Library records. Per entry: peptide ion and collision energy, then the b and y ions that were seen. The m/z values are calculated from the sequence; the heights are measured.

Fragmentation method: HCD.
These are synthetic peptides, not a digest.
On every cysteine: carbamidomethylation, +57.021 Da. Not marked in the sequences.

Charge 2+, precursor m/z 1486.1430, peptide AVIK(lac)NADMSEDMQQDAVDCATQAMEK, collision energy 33
147.113 -- 0.28 y1
171.113 -- 0.52 b2
276.155 -- 0.23 y2
284.197 -- 0.35 b3
407.196 -- 0.59 y3
478.233 -- 0.88 y4
484.313 -- 0.45 b4
598.356 -- 0.24 b5
606.292 -- 0.49 y5
669.393 -- 0.47 b6
707.339 -- 1.00 y6
778.376 -- 0.39 y7
784.420 -- 0.49 b7
915.460 -- 0.23 b8

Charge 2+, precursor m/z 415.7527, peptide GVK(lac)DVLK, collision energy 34
147.113 -- 0.70 y1
157.097 -- 0.22 b2
260.197 -- 0.58 y2
286.158 -- 0.47 b5^2
337.708 -- 0.04 y5^2
357.213 -- 0.10 b3
359.265 -- 0.29 y3
387.242 -- 0.04 y6^2
472.240 -- 0.12 b4
474.292 -- 0.34 y4
571.309 -- 0.09 b5
674.408 -- 1.00 y5

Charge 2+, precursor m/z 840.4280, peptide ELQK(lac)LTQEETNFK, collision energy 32
147.113 -- 0.18 y1
243.134 -- 0.16 b2
294.181 -- 0.22 y2
371.193 -- 0.32 b3
384.182 -- 0.01 y6^2
408.224 -- 0.19 y3
509.272 -- 0.34 y4
571.309 -- 0.33 b4
638.314 -- 0.19 y5
655.335 -- 0.03 y10^2
684.393 -- 0.06 b5
719.365 -- 0.03 y11^2
767.357 -- 0.28 y6
785.440 -- 0.01 b6
895.416 -- 0.29 y7
913.499 -- 0.01 b7
996.463 -- 1.00 y8
1042.542 -- 0.01 b8
1109.547 -- 0.67 y9
1171.584 -- 0.01 b9
1272.632 -- 0.01 b10
1309.663 -- 0.30 y10
1437.722 -- 0.07 y11

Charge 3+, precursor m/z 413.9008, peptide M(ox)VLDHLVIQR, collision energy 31
175.119 -- 0.75 y1
208.634 -- 0.07 y3^2
247.111 -- 0.10 b2
303.178 -- 0.19 y2
306.644 -- 0.10 b5^2
383.240 -- 0.52 y6^2
416.262 -- 0.77 y3
440.754 -- 0.14 y7^2
469.262 -- 0.01 b8^2
475.222 -- 0.08 b4
497.296 -- 0.54 y8^2
515.330 -- 1.00 y4
533.292 -- 0.01 b9^2
546.830 -- 0.11 y9^2
612.281 -- 0.08 b5
628.414 -- 0.44 y5
765.473 -- 0.10 y6
880.500 -- 0.02 y7

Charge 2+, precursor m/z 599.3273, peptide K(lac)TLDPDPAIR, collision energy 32
175.119 -- 0.28 y1
288.203 -- 0.03 y2
302.171 -- 0.36 b2
334.690 -- 0.01 y6^2
392.203 -- 0.02 y7^2
415.255 -- 0.14 b3
420.211 -- 0.01 b7^2
456.293 -- 1.00 y4
499.269 -- 0.02 y9^2
512.271 -- 0.02 b9^2
530.282 -- 0.15 b4
571.320 -- 0.06 y5
668.373 -- 0.76 y6
742.362 -- 0.04 b6
783.400 -- 0.28 y7
896.484 -- 0.24 y8
910.452 -- 0.01 b8
997.531 -- 0.08 y9